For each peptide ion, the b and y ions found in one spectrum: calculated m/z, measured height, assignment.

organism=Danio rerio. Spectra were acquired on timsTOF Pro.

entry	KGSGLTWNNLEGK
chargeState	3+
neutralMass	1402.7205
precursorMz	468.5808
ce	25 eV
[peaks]
(204.134 209) (y2)
(273.156 530) (b3)
(333.177 348) (y3)
(422.719 625) (b8++)
(443.261 556) (b5)
(446.261 530) (y4)
(544.309 999) (b6)
(560.304 191) (y5)
(674.347 547) (y6)
(730.388 321) (b7)
(844.431 365) (b8)
(860.426 365) (y7)
(958.474 252) (b9)

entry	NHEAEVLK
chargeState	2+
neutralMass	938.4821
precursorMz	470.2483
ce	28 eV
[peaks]
(252.109 114) (b2)
(260.197 594) (y2)
(359.265 152) (y3)
(381.152 405) (b3)
(452.189 999) (b4)
(488.308 557) (y4)
(559.345 822) (y5)
(581.231 594) (b5)
(680.300 455) (b6)
(688.388 822) (y6)
(793.384 114) (b7)
(825.446 266) (y7)

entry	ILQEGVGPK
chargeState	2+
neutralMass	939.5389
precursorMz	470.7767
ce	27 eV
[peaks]
(244.166 408) (y2)
(301.187 847) (y3)
(400.255 583) (y4)
(457.277 208) (y5)
(586.320 456) (y6)
(640.366 296) (b6)
(697.388 312) (b7)
(714.378 312) (y7)
(794.441 192) (b8)
(827.462 999) (y8)

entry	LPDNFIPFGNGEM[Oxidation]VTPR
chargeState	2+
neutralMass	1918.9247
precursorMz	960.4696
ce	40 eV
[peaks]
(272.172 724) (y2)
(326.171 649) (b3)
(373.219 325) (y3)
(440.214 112) (b4)
(472.288 325) (y4)
(587.282 986) (b5)
(700.366 999) (b6)
(797.419 549) (b7)
(805.387 462) (y7)
(919.430 287) (y8)
(944.488 412) (b8)
(976.452 112) (y9)
(1220.573 699) (y11)

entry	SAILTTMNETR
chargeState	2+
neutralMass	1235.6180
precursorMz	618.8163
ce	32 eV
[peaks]
(272.160 285) (b3)
(276.167 92) (y2)
(385.245 190) (b4)
(405.209 117) (y3)
(486.292 321) (b5)
(519.252 377) (y4)
(587.340 114) (b6)
(650.293 514) (y5)
(751.340 223) (y6)
(852.388 999) (y7)
(965.472 455) (y8)
(1062.514 56) (b10)
(1078.556 103) (y9)